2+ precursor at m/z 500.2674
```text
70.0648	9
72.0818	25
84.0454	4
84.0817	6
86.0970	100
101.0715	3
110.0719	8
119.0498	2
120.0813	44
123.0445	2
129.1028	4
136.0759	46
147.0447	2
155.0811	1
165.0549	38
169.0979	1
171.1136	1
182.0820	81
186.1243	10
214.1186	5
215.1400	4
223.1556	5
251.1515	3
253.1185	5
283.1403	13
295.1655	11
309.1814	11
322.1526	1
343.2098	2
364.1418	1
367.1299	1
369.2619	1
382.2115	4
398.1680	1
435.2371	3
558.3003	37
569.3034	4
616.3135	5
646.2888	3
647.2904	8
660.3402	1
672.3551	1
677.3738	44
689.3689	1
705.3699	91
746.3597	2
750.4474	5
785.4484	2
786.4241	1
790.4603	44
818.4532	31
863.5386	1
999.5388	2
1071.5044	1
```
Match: NVAVPSHLY, toss-up, 45%; or SHLPGVNLY, long shot, 5%
More than one peptide fits the precursor and some of the fragments.
Precursor neutral mass: 998.520 Da
Explained peaks (first sequence): y1 182.08 | y2 295.17 | y5 616.31 | y7 786.42 | b2 214.12 | b7 705.37 | b8 818.45 | a2 186.12 | a7 677.37 | a8 790.46 | int(VA) 171.11 | int(HL-CO) 223.16 | int(HL) 251.15 | int(PSH) 322.15 | int(PSHL) 435.24 | imm(P) 70.06 | imm(V) 72.08 | imm(L/I) 86.10 | imm(H) 110.07 | imm(Y) 136.08

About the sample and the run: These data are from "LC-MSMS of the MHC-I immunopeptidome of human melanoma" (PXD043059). Organism(s): Homo sapiens. Experimental condition: extract: MHC class I immunoprecipitated peptides. Measurement was carried out with no protease digestion. Spectra from orbitrap.